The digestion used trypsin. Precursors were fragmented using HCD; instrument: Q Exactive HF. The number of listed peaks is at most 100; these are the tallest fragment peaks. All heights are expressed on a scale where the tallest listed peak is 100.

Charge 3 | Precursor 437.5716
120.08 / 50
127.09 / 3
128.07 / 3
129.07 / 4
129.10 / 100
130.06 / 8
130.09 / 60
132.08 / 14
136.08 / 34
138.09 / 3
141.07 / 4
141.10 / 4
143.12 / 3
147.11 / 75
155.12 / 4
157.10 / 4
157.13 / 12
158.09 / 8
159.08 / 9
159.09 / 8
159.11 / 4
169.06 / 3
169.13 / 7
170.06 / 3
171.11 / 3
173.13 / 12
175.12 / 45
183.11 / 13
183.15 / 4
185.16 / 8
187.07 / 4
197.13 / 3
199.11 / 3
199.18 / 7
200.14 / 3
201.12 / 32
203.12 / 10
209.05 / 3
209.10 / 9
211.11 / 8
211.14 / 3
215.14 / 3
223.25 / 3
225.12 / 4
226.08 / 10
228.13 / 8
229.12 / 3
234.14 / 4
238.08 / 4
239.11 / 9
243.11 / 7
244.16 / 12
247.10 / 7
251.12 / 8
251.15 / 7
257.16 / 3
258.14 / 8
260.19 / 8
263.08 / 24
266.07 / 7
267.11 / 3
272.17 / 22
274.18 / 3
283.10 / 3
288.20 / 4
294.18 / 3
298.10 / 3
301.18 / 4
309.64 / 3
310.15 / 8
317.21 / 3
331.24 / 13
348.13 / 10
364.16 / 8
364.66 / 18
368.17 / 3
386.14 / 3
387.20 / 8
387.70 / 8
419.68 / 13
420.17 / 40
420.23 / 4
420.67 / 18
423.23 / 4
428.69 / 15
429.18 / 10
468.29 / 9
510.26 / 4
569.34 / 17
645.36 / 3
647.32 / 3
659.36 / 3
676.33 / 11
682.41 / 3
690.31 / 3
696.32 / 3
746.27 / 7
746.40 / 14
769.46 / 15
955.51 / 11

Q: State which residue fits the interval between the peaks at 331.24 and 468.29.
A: The residue matching the gap of 137.05 is histidine (H), residue mass 137.06.

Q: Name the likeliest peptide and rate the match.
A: INQGESITHALK (0.99)

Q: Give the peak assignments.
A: y1-H2O = 129.10 | y1-NH3 = 130.09 | y1 = 147.11 | a2 = 200.14 | b2-NH3 = 211.11 | b2 = 228.13 | y2 = 260.19 | int(THA) = 310.15 | y3 = 331.24 | int(ITHA) = 423.23 | y4 = 468.29 | y5 = 569.34 | y6 = 682.41 | y7 = 769.46 | y9 = 955.51

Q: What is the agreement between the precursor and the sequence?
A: From the calculated m/z, 437.5736, an error of -4.6 ppm follows.

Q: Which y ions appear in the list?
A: y1, y2, y3, y4, y5, y6, y7 and y9.

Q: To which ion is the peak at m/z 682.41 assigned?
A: m/z 682.41 = y6; the last 6 residues (ITHALK), charge 1+.